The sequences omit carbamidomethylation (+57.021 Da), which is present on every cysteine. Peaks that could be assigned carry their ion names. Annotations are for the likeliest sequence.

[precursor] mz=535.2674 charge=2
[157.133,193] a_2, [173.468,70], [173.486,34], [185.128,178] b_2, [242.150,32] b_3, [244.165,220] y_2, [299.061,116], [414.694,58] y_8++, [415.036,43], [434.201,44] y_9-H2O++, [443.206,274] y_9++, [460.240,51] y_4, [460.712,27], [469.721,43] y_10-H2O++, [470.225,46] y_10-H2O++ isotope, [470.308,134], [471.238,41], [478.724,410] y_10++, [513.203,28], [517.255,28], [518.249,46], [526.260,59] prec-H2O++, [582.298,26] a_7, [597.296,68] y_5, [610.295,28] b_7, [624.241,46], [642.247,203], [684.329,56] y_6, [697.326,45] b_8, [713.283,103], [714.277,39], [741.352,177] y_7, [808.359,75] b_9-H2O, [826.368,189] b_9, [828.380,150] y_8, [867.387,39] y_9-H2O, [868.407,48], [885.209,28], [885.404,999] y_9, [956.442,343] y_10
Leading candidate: LAGSGSHSEPK [almost certain]
Formula: C44H72N14O17; Explained intensity: 79%; Protein: Reticulon-like protein (rtn1, B6JZ25); Residues: 68-78; Peptide ends: one end was not made by the enzyme; Order not fixed by the main ion series: P10-K11

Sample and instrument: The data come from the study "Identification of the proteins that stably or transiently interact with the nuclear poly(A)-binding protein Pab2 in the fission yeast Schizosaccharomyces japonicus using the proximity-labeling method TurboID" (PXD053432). The origin of the sample is Schizosaccharomyces japonicus. The sample: material: vegetative cells; genotype: parental strain (untagged); treatment: no bait (parental control); extract: streptavidin enrichment of biotinylated proteins. The enzyme used for digestion was trypsin. Precursors were fragmented using HCD; instrument: Orbitrap Fusion.